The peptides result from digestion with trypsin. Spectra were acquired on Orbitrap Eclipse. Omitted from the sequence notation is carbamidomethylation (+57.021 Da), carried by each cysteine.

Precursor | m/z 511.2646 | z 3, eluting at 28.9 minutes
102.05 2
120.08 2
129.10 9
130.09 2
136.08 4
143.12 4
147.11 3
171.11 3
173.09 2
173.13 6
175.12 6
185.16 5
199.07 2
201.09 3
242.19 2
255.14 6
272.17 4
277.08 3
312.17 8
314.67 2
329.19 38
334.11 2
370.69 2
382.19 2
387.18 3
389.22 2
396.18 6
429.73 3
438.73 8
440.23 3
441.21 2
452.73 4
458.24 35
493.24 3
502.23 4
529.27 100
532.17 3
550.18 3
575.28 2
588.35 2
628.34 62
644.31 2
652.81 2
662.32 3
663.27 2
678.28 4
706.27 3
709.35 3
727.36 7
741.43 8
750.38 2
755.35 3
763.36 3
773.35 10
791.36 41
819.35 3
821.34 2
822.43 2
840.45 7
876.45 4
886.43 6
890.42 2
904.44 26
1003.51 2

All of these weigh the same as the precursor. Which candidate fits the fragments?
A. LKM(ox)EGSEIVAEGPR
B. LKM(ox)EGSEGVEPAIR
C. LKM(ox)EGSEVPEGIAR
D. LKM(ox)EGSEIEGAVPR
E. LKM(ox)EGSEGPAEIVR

Answer: A
The b and y ions that match come to 17 for A, 8 for B, 9 for C, 13 for D and 8 for E.

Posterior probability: 0.98
Labelled peaks:
immonium E 102.05
int VA-CO 143.12
int VA 171.11
int AE-CO 173.09
y1 175.12
int AE 201.09
b2 242.19
y2-NH3 255.14
y2 272.17
int M(ox)E 277.08
y3-NH3 312.17
y6^2 314.67
y3 329.19
int M(ox)EG 334.11
b7-H2O^2 387.18
b3 389.22
b7^2 396.18
y4-H2O 440.23
y4-NH3 441.21
b8^2 452.73
y4 458.24
y5 529.27
b5 575.28
y6 628.34
b6-H2O 644.31
b6 662.32
b7-CH4SO 727.36
y7 741.43
a7 763.36
b7-H2O 773.35
b7 791.36
b8-CH4SO 840.45
a8 876.45
b8-H2O 886.43
b8 904.44
b9 1003.51